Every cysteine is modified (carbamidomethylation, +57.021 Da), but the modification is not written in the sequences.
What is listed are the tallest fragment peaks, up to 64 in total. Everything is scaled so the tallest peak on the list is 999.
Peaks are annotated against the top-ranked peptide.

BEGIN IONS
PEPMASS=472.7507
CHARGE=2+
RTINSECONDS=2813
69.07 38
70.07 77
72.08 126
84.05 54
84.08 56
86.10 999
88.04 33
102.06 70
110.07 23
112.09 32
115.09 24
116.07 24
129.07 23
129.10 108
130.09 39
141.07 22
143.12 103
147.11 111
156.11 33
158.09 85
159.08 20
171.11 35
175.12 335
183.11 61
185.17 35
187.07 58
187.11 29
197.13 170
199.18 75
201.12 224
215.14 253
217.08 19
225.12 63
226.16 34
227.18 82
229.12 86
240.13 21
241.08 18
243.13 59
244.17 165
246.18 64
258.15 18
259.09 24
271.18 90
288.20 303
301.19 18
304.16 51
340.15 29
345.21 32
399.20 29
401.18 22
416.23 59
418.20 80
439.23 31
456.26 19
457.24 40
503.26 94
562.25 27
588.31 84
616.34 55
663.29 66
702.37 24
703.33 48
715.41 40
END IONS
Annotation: Imm-P at 70.07; Imm-E-H2O at 84.05; Imm-K-NH3 at 84.08; Imm-L/I at 86.10; Imm-D at 88.04; Imm-E at 102.06; y1-H2O+ at 129.10; y1-NH3+ at 130.09; y1+ at 147.11; a2+ at 215.14; b2-H2O+ at 225.12; y2-H2O+ at 226.16; b2+ at 243.13; y2+ at 244.17; y3+ at 345.21; y6+ at 702.37
Ranked matches:
1. IEEIDTPK (98%)
Modifications: none
Molecular formula: C41H69N9O16
Calculated mass: 943.4862 Da
Precursor error: +0.7 ppm
Bonds covered: 4 of 7
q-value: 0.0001
Neutral mass: 943.487 Da
Stretches of unproven order: I1-E2, E3-D5

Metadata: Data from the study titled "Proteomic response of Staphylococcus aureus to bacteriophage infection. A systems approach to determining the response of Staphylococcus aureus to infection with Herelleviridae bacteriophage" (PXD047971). The specimen is from Staphylococcus aureus. Enzyme: trypsin. Source instrument: Q Exactive HF.